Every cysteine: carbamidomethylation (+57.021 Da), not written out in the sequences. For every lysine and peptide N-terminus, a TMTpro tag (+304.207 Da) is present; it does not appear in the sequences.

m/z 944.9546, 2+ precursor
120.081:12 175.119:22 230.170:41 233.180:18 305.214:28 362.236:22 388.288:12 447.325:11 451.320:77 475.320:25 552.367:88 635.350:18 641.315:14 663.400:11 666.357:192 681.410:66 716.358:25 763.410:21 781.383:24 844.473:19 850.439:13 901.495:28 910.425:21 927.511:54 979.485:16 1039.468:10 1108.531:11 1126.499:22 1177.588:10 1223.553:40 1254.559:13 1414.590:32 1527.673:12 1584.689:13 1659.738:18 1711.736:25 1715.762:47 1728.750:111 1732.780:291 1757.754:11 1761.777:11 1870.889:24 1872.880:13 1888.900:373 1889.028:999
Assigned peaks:
ion	m/z
y1	175.12
y6	666.36
y7	781.38
y8	910.43
y9	1039.47
y10	1126.50
y11	1254.56
y12	1414.59
y13	1527.67
b1	362.24
b2	475.32
b3	635.35
b4	763.41
b5	850.44
b6	979.49
b7	1108.53
b8	1223.55
a2	447.33
p	1888.90
F immonium	120.08
whole tag	305.21
Assignment: GICQSEEN(+0.98)GSFLSR (near certain, 99%)
Modified residues: deamidation on N8
Molecular formula: C72[13C]7H126N20[15N]2O29S
Mass error: -0.6 ppm
Backbone bonds with an ion: 9 of 13
Observed mass: 1887.895 Da
Stretches of unproven order: G9-S13

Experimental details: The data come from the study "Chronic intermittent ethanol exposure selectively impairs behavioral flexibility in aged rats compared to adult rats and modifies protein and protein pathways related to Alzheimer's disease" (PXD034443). Material from Rattus norvegicus was analysed. Sample details: material: hippocampus; time: young adult (8 weeks old at start); tmt mix: ethanol gavage and water gavage rats; fraction: 15. The proteins were cleaved with trypsin. For these measurements the instrument was Q Exactive HF.